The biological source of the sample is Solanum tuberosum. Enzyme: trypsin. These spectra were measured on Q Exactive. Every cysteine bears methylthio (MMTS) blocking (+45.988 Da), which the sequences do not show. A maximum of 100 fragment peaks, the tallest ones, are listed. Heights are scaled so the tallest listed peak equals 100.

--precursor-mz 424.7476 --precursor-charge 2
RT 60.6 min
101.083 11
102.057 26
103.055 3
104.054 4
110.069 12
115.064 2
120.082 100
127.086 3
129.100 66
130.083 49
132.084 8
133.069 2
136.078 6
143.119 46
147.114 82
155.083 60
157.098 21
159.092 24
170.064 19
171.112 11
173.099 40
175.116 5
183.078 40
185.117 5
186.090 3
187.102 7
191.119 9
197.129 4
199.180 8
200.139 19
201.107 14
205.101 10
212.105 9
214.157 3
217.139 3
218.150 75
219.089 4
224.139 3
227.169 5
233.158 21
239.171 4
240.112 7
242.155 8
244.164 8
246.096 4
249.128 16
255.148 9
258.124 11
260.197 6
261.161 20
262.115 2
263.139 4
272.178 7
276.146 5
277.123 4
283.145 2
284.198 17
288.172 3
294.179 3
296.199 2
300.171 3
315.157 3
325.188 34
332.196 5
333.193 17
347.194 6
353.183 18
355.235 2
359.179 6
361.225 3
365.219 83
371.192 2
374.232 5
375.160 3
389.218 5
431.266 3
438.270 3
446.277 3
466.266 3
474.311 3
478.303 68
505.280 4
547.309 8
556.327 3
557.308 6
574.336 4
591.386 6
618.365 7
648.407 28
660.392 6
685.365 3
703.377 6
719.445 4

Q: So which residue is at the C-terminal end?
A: It is lysine (K).

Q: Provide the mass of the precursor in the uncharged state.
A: Applying (m/z − 1.00728) × 2 yields 847.481 Da.

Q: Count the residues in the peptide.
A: The peptide has 8 residues.

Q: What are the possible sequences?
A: EAGLIFAK (almost certain, 99%)

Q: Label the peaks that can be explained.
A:
y1: 147.114
y2: 218.150
y3: 365.219
y4: 478.303
y5: 591.386
y5(2+): 296.199
y6: 648.407
y7: 719.445
b4: 371.192
y2-18: 200.139
b2-18: 183.078
b4-18: 353.183
b5-18: 466.266
a1: 102.057
internal GLI: 284.198
internal IFA: 332.196
internal AGLI: 355.235
internal GLIF: 431.266
imm(F): 120.082

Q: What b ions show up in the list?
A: b4.

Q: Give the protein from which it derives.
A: Glucose-6-phosphate isomerase (LOC102585856, M1AZE4), residues 270 to 277; number of other genes with the same peptide: 1.

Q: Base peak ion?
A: The identity of the m/z 120.082 peak is imm(F): the immonium ion of phenylalanine.